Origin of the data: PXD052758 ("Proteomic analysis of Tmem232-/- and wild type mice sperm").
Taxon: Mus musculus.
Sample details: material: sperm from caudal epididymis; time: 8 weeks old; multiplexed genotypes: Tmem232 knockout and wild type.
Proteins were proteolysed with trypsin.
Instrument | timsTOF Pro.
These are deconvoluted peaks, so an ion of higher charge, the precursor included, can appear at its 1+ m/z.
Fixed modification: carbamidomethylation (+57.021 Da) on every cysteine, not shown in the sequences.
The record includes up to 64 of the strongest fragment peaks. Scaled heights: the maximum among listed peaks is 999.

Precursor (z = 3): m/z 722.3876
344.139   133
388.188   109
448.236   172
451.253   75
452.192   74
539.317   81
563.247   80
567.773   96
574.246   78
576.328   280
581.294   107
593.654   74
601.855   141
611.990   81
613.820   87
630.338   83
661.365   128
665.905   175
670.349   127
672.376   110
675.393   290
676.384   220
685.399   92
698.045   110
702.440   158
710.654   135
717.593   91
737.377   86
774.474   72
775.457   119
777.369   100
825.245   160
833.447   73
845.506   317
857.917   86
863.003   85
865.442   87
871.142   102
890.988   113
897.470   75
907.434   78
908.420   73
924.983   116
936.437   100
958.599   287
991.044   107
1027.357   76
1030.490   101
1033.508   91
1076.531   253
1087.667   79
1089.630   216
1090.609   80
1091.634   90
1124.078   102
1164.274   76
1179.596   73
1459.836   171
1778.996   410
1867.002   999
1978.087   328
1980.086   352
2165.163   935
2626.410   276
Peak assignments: 448.24 [y3], 576.33 [y4], 601.86 [y10++], 665.91 [y11++], 675.39 [y5], 737.38 [b14-NH3++], 774.47 [y6], 845.51 [y7], 924.98 [y16-NH3++], 958.60 [y8], 1076.53 [b10], 1089.63 [y9], 1459.84 [y12], 1779.00 [y15], 2165.16 [parent]
ID: GELSGDFEKLMLAVVKCIR, 0.99
Mods: only the fixed ones | Chemical formula: C95H161N25O28S2 | Monoisotopic mass: 2164.1384 Da | Backbone bonds with an ion: 11 of 18